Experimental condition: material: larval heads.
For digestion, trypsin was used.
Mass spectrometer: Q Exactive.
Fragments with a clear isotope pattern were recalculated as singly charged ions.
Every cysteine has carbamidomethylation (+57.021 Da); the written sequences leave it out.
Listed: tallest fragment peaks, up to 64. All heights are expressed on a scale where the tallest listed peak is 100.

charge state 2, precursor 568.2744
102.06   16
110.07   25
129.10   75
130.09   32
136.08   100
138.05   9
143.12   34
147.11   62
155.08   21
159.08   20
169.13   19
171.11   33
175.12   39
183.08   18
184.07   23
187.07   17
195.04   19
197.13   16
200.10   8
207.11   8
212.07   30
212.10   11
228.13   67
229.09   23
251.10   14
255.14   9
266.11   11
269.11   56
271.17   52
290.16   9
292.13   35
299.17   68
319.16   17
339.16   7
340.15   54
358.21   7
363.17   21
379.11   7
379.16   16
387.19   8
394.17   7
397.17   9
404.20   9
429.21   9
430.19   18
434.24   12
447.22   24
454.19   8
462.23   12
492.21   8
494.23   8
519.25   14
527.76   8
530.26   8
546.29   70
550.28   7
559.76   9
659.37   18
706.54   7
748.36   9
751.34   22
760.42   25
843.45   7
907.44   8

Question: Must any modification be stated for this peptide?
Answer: Yes, it is modified: oxidation on M3.

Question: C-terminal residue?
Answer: Lysine, written K.

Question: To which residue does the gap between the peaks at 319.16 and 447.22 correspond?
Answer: Spacing 128.06 -> glutamine (Q), residue mass 128.06.

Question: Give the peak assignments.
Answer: y1 +K (147.11); y3 +GD (319.16); y4 +Q (447.22); y5 +V (546.29); y6 +I (659.37); y7 +T (760.42); y8 +M[Oxidation] (907.44); b2 +NN (229.09); y1-H2O (129.10); y1-NH3 (130.09); y4-H2O (429.21); y4-NH3 (430.19); b2-NH3 (212.07); precursor-NH3^2+ (559.76)

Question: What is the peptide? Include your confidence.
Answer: NNM[Oxidation]TIVQGDK, confident

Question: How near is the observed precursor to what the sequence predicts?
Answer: The theoretical value, m/z 568.2742, yields a relative error of +0.3 ppm.

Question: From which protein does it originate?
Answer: Titin isoform X1 (ttn.2, A0AC58GHF7), residues 11586 to 11595.